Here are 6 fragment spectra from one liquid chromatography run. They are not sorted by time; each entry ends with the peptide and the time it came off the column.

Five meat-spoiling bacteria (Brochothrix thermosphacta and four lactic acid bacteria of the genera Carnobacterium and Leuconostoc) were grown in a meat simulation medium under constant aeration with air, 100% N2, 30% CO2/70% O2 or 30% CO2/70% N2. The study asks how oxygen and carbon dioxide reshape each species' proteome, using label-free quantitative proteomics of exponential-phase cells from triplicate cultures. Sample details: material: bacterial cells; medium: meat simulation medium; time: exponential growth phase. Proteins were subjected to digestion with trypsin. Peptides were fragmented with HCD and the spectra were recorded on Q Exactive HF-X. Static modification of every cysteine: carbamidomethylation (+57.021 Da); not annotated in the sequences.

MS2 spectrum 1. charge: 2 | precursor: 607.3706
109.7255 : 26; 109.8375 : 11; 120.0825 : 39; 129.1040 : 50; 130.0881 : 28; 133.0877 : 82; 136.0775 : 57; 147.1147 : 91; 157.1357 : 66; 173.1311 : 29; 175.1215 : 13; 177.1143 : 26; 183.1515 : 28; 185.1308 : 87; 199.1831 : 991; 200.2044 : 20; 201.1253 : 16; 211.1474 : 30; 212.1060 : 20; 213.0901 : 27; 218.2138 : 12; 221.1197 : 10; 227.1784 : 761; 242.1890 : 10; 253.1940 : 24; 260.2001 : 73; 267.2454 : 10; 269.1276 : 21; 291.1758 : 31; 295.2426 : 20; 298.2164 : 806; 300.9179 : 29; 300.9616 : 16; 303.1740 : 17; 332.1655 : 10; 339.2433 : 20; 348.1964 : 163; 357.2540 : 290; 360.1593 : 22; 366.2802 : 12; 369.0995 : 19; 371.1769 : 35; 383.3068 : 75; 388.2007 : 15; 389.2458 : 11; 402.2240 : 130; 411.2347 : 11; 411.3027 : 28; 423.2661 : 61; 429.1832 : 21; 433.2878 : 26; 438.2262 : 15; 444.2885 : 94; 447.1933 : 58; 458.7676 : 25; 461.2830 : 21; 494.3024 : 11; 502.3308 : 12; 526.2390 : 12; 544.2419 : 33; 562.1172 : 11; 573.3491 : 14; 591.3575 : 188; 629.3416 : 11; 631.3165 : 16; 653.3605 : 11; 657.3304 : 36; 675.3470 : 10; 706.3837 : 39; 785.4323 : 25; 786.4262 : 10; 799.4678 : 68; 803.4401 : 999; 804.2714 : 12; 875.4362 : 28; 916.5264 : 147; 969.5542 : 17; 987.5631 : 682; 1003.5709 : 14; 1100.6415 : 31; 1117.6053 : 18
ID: LIALPDFSPIK - 99%
Fragment annotation: y7 803.4401; a2 199.1831; b3 298.2164; b2 227.1784; y9 987.5631; y3 357.2540; y5 591.3575; y8 916.5264; y7²⁺ 402.2240; y4 444.2885; y1 147.1147; IA internal 185.1308; a4 383.3068; y2 260.2001; IA-CO internal 157.1357; PDFS internal 447.1933; y1-H2O 129.1040; y6 706.3837; imm. F 120.0825; PDFSPI internal 657.3304; y10 1100.6415; LP internal 211.1474; LP-CO internal 183.1515; y1-NH3 130.0881; b4 411.3027; PD internal 213.0901; y8²⁺ 458.7676; y7-H2O 785.4323; PDF internal 360.1593; y3-H2O 339.2433; y9-H2O 969.5542; y5-H2O 573.3491; y2-H2O 242.1890; FSP internal 332.1655
Eluted at 59.3 min

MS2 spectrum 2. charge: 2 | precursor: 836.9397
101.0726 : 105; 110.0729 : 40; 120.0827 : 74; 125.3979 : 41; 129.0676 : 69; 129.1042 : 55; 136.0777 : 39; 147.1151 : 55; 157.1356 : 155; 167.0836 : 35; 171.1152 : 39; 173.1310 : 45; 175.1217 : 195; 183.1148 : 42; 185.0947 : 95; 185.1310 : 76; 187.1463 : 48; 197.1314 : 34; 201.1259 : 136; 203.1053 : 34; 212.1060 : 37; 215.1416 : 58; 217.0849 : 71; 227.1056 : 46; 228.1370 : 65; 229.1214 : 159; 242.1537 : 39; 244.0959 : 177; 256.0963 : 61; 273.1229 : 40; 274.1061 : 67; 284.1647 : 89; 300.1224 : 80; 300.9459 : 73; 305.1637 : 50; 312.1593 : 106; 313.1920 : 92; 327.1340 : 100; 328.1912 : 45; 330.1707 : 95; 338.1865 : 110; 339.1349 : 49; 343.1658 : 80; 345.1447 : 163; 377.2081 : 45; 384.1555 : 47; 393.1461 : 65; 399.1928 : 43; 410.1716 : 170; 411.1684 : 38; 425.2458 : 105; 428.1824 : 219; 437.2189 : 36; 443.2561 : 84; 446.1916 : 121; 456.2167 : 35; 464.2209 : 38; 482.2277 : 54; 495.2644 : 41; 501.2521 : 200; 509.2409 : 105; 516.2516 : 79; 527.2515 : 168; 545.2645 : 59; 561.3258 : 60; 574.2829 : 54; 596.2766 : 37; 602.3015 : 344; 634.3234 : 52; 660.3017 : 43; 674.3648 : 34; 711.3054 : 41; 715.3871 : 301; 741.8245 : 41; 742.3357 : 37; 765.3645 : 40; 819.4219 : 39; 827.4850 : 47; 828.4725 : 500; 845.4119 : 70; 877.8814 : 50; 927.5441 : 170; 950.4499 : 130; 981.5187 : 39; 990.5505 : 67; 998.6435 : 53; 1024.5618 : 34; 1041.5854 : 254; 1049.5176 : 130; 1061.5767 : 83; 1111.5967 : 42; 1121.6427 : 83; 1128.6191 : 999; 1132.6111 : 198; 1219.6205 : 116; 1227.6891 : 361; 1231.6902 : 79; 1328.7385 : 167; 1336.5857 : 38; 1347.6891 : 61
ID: AGDTTVSNVLLTYYR - 99%
Fragment annotation: y9 1128.6191; y6 828.4725; y10 1227.6891; y4 602.3015; y5 715.3871; y8 1041.5854; b5-H2O 428.1824; y3 501.2521; y1 175.1217; b3 244.0959; y7 927.5441; b6-H2O 527.2515; y11 1328.7385; b4 345.1447; TV internal 201.1259; b5 446.1916; y2 338.1865; a2 101.0726; b4-H2O 327.1340; TT-H2O internal 185.0947; DT internal 217.0849; b9 845.4119; b2 129.0676; GDT internal 274.1061; GDT-H2O internal 256.0963; b6 545.2645; LT internal 215.1416; LT-CO internal 187.1463; TV-CO internal 173.1310; y9-NH3 1111.5967; TV-H2O internal 183.1148; imm. Y 136.0777; LT-H2O internal 197.1314; y8-NH3 1024.5618; TT internal 203.1053
Eluted at 55.0 min

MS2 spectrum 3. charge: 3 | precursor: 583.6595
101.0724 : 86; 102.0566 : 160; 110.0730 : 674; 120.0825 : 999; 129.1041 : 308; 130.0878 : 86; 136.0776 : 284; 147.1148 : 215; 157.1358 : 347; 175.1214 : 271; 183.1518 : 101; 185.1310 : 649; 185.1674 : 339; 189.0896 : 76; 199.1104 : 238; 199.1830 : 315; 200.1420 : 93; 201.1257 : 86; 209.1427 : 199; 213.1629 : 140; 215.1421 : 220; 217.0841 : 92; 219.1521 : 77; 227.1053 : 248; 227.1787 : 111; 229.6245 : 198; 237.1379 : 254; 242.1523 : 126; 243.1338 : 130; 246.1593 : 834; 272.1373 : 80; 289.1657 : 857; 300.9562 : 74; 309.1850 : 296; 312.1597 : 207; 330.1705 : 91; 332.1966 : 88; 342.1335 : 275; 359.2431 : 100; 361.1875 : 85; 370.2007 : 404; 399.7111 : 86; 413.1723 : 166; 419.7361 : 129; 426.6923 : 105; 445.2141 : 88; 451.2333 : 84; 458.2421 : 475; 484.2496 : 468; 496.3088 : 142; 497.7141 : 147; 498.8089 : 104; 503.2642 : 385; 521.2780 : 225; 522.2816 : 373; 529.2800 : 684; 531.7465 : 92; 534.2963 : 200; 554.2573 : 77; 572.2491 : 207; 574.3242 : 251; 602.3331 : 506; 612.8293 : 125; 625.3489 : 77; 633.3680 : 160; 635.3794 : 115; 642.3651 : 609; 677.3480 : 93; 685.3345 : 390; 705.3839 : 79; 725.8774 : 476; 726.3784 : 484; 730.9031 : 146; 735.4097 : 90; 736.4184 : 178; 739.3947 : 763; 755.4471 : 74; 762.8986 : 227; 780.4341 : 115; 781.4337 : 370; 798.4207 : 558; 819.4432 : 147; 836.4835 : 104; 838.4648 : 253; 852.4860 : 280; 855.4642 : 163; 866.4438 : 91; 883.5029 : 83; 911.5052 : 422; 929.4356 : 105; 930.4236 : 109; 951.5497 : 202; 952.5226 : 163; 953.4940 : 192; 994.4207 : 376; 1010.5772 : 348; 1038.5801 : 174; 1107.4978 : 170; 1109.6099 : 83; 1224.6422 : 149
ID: RNDADLLIVHVVDNR - 99%
Fragment annotation: y2 289.1657; y6 739.3947; imm. H 110.0730; b7 798.4207; y5 602.3331; b8 911.5052; y6²⁺ 370.2007; b6 685.3345; y4 503.2642; b9 1010.5772; y1 175.1214; y7 838.4648; b10²⁺ 574.3242; b5 572.2491; y8 951.5497; b13²⁺ 730.9031; y7²⁺ 419.7361; b7²⁺ 399.7111; HVVD internal 451.2333; y2-NH3 272.1373
Likely also present: LAIPEDASVLNEHLAR, charge 3, m/z 583.32; its peaks: b2 185.1310; y2 246.1593; y3 359.2431; y4 496.3088; y5 625.3489; y9 1038.5801; y11 1224.6422
Eluted at 49.4 min

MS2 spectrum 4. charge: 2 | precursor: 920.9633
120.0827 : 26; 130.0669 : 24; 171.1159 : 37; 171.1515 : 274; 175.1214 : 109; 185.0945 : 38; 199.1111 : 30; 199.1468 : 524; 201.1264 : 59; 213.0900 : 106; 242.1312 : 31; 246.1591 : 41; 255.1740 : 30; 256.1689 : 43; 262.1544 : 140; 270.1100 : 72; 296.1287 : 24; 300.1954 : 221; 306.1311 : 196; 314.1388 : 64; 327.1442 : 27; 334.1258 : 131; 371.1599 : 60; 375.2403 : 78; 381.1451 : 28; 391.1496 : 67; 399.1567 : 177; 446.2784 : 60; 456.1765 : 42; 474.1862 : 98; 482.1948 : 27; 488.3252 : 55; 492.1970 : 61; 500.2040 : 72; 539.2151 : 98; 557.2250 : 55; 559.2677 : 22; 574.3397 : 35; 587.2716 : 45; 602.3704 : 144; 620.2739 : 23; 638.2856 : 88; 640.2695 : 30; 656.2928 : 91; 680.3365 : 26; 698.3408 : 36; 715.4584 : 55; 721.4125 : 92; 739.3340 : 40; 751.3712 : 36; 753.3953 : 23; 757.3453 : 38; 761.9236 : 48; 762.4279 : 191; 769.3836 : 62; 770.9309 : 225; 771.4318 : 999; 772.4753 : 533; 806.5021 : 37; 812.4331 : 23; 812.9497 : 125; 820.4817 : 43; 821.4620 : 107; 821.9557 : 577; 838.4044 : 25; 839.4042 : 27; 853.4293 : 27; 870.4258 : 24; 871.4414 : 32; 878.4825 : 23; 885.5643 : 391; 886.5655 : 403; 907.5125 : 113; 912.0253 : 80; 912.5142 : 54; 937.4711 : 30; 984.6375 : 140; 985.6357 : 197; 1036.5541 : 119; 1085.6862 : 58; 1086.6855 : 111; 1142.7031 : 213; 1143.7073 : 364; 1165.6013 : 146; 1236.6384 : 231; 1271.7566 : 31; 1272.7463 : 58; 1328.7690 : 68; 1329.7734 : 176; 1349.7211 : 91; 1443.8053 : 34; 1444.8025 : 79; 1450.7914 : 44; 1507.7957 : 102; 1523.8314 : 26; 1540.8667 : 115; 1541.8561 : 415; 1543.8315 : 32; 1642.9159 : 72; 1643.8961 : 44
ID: M(ox)WGTLAEESVFQSIAR - 99%
Fragment annotation: y11 1236.6384; a2 306.1311; y10 1165.6013; b2 334.1258; y9 1036.5541; y8 907.5125; y1 175.1214; y14 1507.7957; b4-H2O 474.1862; y6 721.4125; y12 1349.7211; b3 391.1496; b4 492.1970; y4 446.2784; b5-H2O 587.2716; y7 820.4817; y2 246.1591; y5 574.3397; imm. F 120.0827
Likely also present: VVTPDGEGTVIGLNLLSR, charge 2, m/z 920.53; its peaks: b2 199.1468; y2 262.1544; b3 300.1954; y3 375.2403; y4 488.3252; y5 602.3704; b7 698.3408; y6 715.4584; y7 772.4753; y8 885.5643; y9 984.6375; y10 1085.6862; y11 1142.7031; y12 1271.7566; y13 1328.7690; y14 1443.8053
Eluted at 58.8 min

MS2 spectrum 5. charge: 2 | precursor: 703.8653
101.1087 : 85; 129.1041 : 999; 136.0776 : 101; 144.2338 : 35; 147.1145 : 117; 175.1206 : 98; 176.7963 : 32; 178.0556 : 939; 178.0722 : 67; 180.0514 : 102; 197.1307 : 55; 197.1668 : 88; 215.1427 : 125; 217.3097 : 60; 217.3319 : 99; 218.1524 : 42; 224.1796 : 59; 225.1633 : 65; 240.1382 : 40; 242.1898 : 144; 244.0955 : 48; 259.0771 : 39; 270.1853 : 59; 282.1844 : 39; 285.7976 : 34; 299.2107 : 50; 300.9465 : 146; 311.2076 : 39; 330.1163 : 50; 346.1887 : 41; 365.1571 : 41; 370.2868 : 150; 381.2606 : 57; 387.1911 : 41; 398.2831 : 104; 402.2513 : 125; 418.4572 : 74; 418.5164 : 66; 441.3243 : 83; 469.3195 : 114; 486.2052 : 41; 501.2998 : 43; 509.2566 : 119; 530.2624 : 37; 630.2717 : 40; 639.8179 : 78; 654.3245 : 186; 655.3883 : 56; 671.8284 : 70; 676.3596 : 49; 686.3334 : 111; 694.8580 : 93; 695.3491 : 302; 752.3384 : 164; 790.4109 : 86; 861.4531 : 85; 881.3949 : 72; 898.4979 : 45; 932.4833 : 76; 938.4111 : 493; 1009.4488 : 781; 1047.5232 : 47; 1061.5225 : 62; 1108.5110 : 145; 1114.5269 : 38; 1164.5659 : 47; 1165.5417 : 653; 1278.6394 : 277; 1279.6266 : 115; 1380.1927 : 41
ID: KLGVAGENEYNGR - 99%
Fragment annotation: y9 1009.4488; y11 1165.5417; y8 938.4111; prec-NH3²⁺ 695.3491; y12 1278.6394; y6 752.3384; a4 370.2868; y10 1108.5110; b2 242.1898; y4 509.2566; b5 469.3195; b4 398.2831; imm. Y 136.0776; y1 175.1206; prec-H2O²⁺ 694.8580; a1 101.1087; a5 441.3243; y12²⁺ 639.8179; y7 881.3949; b2-NH3 225.1633; LGV internal 270.1853; b2-H2O 224.1796; b4-NH3 381.2606; b7 655.3883; b3 299.2107; EN internal 244.0955; y3 346.1887; b3-NH3 282.1844
Eluted at 29.2 min

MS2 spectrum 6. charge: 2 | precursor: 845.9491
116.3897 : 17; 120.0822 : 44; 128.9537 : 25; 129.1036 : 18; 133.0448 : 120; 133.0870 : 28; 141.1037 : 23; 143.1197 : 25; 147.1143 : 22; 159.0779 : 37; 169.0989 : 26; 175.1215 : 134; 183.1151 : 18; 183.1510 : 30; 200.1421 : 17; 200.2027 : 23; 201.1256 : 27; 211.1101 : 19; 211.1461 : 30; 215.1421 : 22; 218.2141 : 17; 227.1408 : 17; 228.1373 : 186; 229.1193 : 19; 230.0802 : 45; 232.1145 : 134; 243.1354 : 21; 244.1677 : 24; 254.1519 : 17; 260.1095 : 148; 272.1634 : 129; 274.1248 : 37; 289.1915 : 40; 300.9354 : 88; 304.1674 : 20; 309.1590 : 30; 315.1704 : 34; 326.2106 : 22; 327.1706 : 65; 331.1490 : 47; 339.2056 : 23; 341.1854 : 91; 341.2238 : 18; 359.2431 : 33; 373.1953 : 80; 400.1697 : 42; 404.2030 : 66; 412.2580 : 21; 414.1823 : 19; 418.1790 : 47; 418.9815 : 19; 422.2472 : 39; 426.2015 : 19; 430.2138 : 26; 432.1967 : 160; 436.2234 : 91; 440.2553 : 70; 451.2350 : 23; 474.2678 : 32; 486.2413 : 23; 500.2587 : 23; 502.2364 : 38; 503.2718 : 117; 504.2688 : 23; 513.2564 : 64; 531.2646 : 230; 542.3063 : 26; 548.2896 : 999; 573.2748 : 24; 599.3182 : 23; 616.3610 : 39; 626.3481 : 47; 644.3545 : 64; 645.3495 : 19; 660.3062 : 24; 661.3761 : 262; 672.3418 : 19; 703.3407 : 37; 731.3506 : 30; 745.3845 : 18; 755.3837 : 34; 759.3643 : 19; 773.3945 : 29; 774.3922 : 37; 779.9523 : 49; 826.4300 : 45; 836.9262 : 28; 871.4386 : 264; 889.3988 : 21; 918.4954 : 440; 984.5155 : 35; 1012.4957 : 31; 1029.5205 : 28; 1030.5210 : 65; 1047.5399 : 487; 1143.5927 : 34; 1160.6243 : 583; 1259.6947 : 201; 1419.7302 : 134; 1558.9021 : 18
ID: TGICVLEAWIPFER - 99%
Fragment annotation: y4 548.2896; y9 1160.6243; y8 1047.5399; y7 918.4954; y5 661.3761; b5 531.2646; y10 1259.6947; b4 432.1967; CV internal 260.1095; y1 175.1215; CV-CO internal 232.1145; y11 1419.7302; b3 272.1634; imm. C(cam) 133.0448; a5 503.2718; ICV internal 373.1953; a4 404.2030; b9 1030.5210; b6 644.3545; b5-H2O 513.2564; b6-H2O 626.3481; GIC internal 331.1490; b8-H2O 826.4300; imm. F 120.0822; a6 616.3610; CVLE internal 502.2364; b2 159.0779; IC internal 274.1248; b10 1143.5927; b7-H2O 755.3837; b9-H2O 1012.4957; IP internal 211.1461; IP-CO internal 183.1510; b7 773.3945; y8-H2O 1029.5205; a3 244.1677; y3 451.2350; LEAW internal 500.2587; LE-CO internal 215.1421; LE internal 243.1354; y2 304.1674; b4-H2O 414.1823; b3-H2O 254.1519
Eluted at 65.4 min